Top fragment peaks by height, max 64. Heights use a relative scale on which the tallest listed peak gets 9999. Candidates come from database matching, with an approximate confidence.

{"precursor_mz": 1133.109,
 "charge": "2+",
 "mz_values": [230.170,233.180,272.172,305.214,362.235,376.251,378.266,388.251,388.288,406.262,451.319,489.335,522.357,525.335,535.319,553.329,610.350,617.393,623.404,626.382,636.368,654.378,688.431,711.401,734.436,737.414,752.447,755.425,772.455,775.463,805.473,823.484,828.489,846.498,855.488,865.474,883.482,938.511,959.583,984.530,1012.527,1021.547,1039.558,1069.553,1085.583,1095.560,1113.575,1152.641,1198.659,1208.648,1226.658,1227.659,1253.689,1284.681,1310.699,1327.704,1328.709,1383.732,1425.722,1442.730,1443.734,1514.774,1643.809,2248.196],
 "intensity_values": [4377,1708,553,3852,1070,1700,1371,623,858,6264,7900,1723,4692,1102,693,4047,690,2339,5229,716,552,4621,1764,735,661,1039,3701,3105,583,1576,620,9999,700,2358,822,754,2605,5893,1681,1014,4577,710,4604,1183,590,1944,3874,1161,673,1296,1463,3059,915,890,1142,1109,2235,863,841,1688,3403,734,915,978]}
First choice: (+304.21)-TFTTQETITN(+0.98)AETAK(+304.21) (prob. 0.99)
PTMs: a TMTpro tag on the N-terminus, deamidation on N10 and a TMTpro tag on K15 | Calculated monoisotopic mass: 2264.2033 Da | Share of listed intensity explained: 70% | Residues the ladder does not order: none
Peak labels: 823.48 is y5 | 451.32 is y1 | 406.26 is b1 | 938.51 is y6 | 623.40 is y3 | 522.36 is y2 | 654.38 is b3 | 1039.56 is y7 | 1012.53 is b6 | 553.33 is b2 | 1113.58 is b7 | 305.21 is whole tag | 752.45 is y4 | 755.43 is b4 | 883.48 is b5 | 1095.56 is b7-H2O | 1442.73 is b10 | 1226.66 is b8 | 378.27 is a1 | 1208.65 is b8-H2O | 1152.64 is y8 | 1327.70 is b9 | 525.34 is a2 | 737.41 is b4-H2O | 984.53 is a6 | 1253.69 is y9 | 855.49 is a5 | 865.47 is b5-H2O | 626.38 is a3 | 1021.55 is y7-H2O | 535.32 is b2-H2O | 1198.66 is a8 | 734.44 is y4-H2O | 805.47 is y5-H2O | 1085.58 is a7 | 636.37 is b3-H2O

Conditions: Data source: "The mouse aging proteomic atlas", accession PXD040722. Sample: Mus musculus. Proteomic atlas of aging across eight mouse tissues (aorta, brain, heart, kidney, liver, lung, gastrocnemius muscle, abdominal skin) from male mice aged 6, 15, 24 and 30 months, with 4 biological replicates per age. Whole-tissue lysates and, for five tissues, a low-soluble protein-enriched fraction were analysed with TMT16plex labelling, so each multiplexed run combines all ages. Sample conditions: strain: C57BL/6J; genotype: wild type; mixed in run: ages 6, 15, 24 and 30 months. The enzyme used for digestion was trypsin. Acquired on Orbitrap Fusion Lumos.